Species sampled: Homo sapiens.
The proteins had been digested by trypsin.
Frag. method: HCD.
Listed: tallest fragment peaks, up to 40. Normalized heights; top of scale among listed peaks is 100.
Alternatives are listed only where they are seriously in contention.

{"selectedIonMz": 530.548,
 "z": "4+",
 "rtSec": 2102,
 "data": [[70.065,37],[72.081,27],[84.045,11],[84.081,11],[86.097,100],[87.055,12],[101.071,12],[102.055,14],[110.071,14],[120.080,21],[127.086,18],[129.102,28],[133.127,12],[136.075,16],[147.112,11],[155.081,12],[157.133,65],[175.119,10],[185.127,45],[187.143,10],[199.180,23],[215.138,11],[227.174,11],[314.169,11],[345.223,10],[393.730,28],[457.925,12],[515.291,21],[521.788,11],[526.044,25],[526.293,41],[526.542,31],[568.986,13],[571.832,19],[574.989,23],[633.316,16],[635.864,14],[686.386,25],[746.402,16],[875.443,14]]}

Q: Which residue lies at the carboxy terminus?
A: That is arginine (R).

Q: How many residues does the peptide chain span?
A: Length: 19 residues.

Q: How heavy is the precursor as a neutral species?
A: Evaluating 4 × (m/z − 1.00728) gives 2118.163 Da.

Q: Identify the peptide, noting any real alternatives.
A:
1. GPNKHTLTQIKDAVRDGLR 99%

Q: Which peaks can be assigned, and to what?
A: 86.097 is imm(L/I), 526.293 is p-NH3(4+), 70.065 is imm(P), 526.542 is p-NH3(4+) M+1, 393.730 is y7(2+), 72.081 is imm(V), 526.044 is p-H2O(4+), 686.386 is y12(2+), 574.989 is y15(3+), 515.291 is y9(2+), 571.832 is y10(2+), 127.086 is a2, 110.071 is imm(H), 635.864 is y11(2+), 457.925 is y12(3+), 155.081 is b2, 101.071 is imm(Q), 87.055 is imm(N), 215.138 is int. TL, 84.081 is imm(K-NH3), 84.045 is imm(Q-NH3), 187.143 is int. TL-CO, 175.119 is y1, 345.223 is y3

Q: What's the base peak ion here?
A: The signal at m/z 86.097 corresponds to imm(L/I), namely the immonium ion of leucine or isoleucine.